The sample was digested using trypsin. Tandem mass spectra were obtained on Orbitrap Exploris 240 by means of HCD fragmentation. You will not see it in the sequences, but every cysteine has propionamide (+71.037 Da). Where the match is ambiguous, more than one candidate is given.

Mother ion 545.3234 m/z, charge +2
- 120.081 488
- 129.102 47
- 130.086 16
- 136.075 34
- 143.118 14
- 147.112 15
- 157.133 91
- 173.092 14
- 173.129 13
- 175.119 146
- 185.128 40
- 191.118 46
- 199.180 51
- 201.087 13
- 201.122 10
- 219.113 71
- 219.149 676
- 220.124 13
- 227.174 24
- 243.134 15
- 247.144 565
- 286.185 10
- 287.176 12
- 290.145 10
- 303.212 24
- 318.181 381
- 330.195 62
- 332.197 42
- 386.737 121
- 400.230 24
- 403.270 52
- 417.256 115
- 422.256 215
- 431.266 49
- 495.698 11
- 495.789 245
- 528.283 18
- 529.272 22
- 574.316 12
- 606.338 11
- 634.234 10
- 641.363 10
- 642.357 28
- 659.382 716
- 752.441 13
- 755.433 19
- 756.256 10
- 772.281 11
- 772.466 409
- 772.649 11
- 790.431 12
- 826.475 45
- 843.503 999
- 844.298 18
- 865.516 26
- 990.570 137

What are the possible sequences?
VFAILENKR
Estimated confidence: 0.99

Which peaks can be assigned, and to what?
- Imm-F, 120.08
- internal AI-CO, 157.13
- y1, 175.12
- internal AI, 185.13
- internal FA-CO, 191.12
- internal IL-CO, 199.18
- internal FA, 219.11
- a2, 219.15
- internal IL, 227.17
- internal LE, 243.13
- b2, 247.14
- y2-NH3, 286.19
- y2, 303.21
- b3, 318.18
- y5^2+, 330.20
- internal FAI, 332.20
- y6^2+, 386.74
- y3-NH3, 400.23
- a4, 403.27
- y3, 417.26
- y7^2+, 422.26
- b4, 431.27
- y8^2+, 495.79
- y4-H2O, 528.28
- y4-NH3, 529.27
- y5-NH3, 642.36
- y5, 659.38
- y6-NH3, 755.43
- y6, 772.47
- y7-NH3, 826.48
- y7, 843.50
- y8, 990.57

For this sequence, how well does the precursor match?
-1.8 ppm, based on a calculated m/z of 545.3244.

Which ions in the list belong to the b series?
b2, b3 and b4.

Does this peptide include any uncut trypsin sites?
The chain stayed uncut after K8, which makes 1.